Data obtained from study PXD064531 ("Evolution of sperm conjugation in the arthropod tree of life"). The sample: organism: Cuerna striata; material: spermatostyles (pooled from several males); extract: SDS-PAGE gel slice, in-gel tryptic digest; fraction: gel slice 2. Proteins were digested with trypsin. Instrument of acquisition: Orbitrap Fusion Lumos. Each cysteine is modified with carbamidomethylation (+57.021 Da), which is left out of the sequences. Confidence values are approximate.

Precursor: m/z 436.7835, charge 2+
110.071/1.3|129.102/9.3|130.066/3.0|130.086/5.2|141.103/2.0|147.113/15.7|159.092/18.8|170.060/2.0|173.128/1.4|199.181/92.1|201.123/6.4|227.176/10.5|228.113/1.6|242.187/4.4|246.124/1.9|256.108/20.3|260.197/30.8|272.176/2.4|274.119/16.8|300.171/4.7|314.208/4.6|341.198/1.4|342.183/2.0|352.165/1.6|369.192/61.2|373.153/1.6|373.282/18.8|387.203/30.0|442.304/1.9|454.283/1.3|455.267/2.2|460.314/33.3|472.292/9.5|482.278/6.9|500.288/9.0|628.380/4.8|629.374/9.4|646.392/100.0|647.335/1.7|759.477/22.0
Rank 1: LIWSLLK
Probability: 0.99
Next best: none found
Modifications: none; Mass error: -0.8 ppm; Share of listed intensity explained: 95%; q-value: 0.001; Neutral mass: 871.552 Da; Order not fixed by the main ion series: none
Assignments: {"y5": 646.392, "a2": 199.181, "IWS-H2O internal": 369.192, "y4": 460.314, "y2": 260.197, "IWS internal": 387.203, "y6": 759.477, "WS-H2O internal": 256.108, "W immonium": 159.092, "y3": 373.282, "WS internal": 274.119, "y1": 147.113, "b2": 227.176, "a4": 472.292, "y1-H2O": 129.102, "b4": 500.288, "b4-H2O": 482.278, "SL internal": 201.123, "y1-NH3": 130.086, "y5-H2O": 628.380, "IW internal": 300.171, "SLL internal": 314.208, "y2-H2O": 242.187, "IW-CO internal": 272.176, "y4-H2O": 442.304, "WS-CO internal": 246.124, "SL-CO internal": 173.128}